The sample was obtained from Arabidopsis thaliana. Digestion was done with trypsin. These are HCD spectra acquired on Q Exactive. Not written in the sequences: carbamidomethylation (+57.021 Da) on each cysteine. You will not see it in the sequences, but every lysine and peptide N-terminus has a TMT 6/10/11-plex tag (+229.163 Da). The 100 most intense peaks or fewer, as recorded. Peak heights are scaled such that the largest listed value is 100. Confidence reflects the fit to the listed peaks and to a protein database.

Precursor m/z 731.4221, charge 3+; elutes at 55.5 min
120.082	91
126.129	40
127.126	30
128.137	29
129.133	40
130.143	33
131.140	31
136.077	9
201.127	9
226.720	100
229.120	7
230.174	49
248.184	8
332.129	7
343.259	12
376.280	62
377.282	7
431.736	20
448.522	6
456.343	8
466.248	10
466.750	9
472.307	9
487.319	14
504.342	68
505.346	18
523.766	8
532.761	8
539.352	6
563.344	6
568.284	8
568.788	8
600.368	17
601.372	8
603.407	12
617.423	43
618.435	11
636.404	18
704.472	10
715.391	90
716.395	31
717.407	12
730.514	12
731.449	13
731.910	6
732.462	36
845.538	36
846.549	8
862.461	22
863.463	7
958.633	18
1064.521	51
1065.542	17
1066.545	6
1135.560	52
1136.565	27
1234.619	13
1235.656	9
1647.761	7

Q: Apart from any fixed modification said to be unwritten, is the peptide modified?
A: No modifications to list.

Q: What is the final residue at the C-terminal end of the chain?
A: K = lysine.

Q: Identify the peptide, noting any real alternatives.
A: IEGADFSDAVIDLLQK [high]

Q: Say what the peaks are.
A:
ion	m/z
Imm-F	120.082
b5	715.391
y2	504.342
y1	376.280
b9	1135.560
b8	1064.521
whole tag	230.174
y3	617.423
reporter ion	126.129
reporter ion	129.133
y5	845.538
reporter ion	130.143
b5 M+1	716.395
reporter ion	131.140
reporter ion	127.126
reporter ion	128.137
b9 M+1	1136.565
b6	862.461
y2 M+1	505.346
y6	958.633
b4	600.368
b8 M+1	1065.542
y2-17	487.319
b10	1234.619
b1	343.259
b5 M+2	717.407
y3 M+1	618.435
int. ID-28	201.127
b2	472.307
y5 M+1	846.549
b4 M+1	601.372
int. ID	229.120
b6 M+1	863.463
y1 M+1	377.282
b8 M+2	1066.545

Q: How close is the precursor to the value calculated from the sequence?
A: theoretical_mz=731.4120; error=+13.8 ppm.

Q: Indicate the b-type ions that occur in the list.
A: b1, b2, b4, b5, b6, b8, b9 and b10.

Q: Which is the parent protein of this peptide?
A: Thylakoid lumenal protein TL20.3, chloroplastic (TL20.3, Q8H1Q1), residues 201 to 216 (other genes whose proteins hold it: 3).

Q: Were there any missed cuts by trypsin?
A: Count: 0.